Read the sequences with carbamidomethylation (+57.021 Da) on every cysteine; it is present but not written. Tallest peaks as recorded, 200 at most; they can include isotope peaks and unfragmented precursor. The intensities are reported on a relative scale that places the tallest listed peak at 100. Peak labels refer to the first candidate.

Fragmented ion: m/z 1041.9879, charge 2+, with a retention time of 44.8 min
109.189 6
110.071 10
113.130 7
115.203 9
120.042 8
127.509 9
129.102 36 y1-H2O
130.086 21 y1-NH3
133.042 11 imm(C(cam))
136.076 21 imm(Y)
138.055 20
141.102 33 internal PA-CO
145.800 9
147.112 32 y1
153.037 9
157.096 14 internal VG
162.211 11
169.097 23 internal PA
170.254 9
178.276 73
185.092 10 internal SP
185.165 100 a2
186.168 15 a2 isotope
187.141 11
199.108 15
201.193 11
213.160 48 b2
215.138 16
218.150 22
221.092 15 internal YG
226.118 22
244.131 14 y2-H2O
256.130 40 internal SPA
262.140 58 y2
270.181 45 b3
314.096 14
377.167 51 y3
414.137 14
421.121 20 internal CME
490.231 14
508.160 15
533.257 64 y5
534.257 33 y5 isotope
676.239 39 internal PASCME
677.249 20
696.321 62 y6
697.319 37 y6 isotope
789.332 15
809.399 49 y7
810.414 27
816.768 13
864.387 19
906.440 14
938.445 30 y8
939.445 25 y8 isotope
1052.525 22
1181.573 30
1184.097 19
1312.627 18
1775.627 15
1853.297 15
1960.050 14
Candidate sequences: {"LVGSPASCMELELYGVDDK": "99%"}
Theoretical neutral mass: 2081.9649 Da | Matched intensity: 62% | Measured neutral mass: 2081.961 Da | Peptide ends: one end was not made by the enzyme | Residues whose order the peaks leave open: L1-V2, S4-L11, G15-V16

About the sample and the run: Organism(s): Homo sapiens. Protease for the digest: trypsin. Instrument: Thermo Orbitrap Fusion Lumos Tribrid; fragmentation: HCD.